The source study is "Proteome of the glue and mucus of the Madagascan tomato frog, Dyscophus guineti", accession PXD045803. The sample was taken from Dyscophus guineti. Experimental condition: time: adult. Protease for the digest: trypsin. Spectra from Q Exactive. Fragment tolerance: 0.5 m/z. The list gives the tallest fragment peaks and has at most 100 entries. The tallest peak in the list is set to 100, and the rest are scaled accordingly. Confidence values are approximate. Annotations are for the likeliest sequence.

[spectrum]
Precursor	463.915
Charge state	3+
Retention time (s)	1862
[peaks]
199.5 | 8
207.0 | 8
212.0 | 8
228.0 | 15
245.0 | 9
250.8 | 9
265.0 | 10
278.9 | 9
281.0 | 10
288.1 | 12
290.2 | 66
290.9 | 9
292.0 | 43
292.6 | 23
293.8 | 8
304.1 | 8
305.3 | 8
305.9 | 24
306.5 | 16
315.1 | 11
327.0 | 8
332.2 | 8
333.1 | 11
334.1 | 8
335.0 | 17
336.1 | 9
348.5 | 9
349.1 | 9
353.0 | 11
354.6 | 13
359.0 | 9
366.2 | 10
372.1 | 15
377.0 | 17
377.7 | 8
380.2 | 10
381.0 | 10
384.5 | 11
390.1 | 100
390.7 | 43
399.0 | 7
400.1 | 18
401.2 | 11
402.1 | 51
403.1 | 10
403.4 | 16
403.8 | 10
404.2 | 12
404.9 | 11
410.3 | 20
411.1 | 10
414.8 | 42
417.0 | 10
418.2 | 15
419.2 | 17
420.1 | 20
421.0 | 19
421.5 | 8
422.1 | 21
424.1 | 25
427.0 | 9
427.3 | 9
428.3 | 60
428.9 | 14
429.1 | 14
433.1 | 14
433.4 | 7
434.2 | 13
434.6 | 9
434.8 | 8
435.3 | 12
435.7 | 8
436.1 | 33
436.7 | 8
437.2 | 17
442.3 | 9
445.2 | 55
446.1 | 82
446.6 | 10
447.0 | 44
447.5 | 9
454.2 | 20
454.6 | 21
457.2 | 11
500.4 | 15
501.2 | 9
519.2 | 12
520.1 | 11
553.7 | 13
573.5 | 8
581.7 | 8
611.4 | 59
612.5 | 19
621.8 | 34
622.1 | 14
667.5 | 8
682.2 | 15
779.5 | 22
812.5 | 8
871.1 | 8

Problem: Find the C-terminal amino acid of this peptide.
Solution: Lysine (K)

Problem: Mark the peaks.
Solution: 306.5 b5++, 333.1 y2, 390.1 y3 or y6++, 436.1 b7++, 573.5 y9++, 611.4 b5, 612.5 b5 isotope, 621.8 y10++, 779.5 y6

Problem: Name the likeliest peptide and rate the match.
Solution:
1. FPRPIPYEGWK - 99%